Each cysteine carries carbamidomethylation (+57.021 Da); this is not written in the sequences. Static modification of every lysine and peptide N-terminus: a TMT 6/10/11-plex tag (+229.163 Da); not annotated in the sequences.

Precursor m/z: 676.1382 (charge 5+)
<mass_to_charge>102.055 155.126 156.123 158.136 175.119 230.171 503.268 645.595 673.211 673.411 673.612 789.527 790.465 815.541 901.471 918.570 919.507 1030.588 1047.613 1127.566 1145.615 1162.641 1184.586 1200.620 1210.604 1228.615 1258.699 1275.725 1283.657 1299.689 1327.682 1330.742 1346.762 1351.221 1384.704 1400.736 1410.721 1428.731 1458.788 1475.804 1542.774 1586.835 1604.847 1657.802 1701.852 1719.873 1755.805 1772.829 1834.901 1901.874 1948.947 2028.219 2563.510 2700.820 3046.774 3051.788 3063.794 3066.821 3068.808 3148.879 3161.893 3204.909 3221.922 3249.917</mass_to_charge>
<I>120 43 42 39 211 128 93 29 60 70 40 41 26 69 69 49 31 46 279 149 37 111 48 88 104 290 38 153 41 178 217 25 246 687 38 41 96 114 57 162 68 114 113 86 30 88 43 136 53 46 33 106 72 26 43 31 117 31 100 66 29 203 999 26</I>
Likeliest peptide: ASN(+0.98)GNARPETVTNDDEEALDEETKRR
Estimated probability: 95%
Mods: deamidation on N3 | Formula: C131[13C]8H228N40[15N]2O55 | Calculated mass: 3375.6544 Da | Precursor error: +0.1 ppm | Cleavages seen: 17 of 25 | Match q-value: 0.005 | Source protein: RNA-binding protein 25 (RBM25, P49756) | Position in protein: 178-203 | Species: Homo sapiens | Order taken from the database: A1-N3, G4-R7, P8-E9, T23-R25
Fragment assignments: {"175.12": "y(1)", "789.53": "y(4)", "918.57": "y(5)", "1047.61": "y(6)", "1162.64": "y(7)", "1275.73": "y(8)", "1346.76": "y(9)", "1475.80": "y(10)", "1604.85": "y(11)", "1719.87": "y(12)", "1834.90": "y(13)", "1948.95": "y(14)", "503.27": "b(3)", "901.47": "b(7)", "1127.57": "b(9)", "1228.62": "b(10)", "1327.68": "b(11)", "1428.73": "b(12)", "1542.77": "b(13)", "1657.80": "b(14)", "1772.83": "b(15)", "1901.87": "b(16)", "1030.59": "y(6)-NH3", "1145.62": "y(7)-NH3", "1258.70": "y(8)-NH3", "1458.79": "y(10)-NH3", "1586.84": "y(11)-H2O", "1701.85": "y(12)-H2O", "1210.60": "b(10)-H2O", "1410.72": "b(12)-H2O", "1755.81": "b(15)-NH3", "1200.62": "a(10)", "1299.69": "a(11)", "1400.74": "a(12)", "102.06": "imm. E", "230.17": "whole tag"}

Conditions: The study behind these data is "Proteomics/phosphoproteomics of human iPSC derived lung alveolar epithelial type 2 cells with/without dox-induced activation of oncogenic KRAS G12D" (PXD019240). The analysed material came from Homo sapiens. Experimental condition: strain: iPSC line with NKX2-1 GFP and SFTPC tdTomato reporters; material: iPSC-derived alveolar epithelial type 2 cells; genotype: doxycycline-inducible KRAS G12D in AAVS1; extract: whole proteome; tmt mix: doxycycline vs vehicle. Proteins were cut into peptides with trypsin. Mass spectrometer: Q Exactive HF-X. Note that fragments of known charge are reported as if singly charged.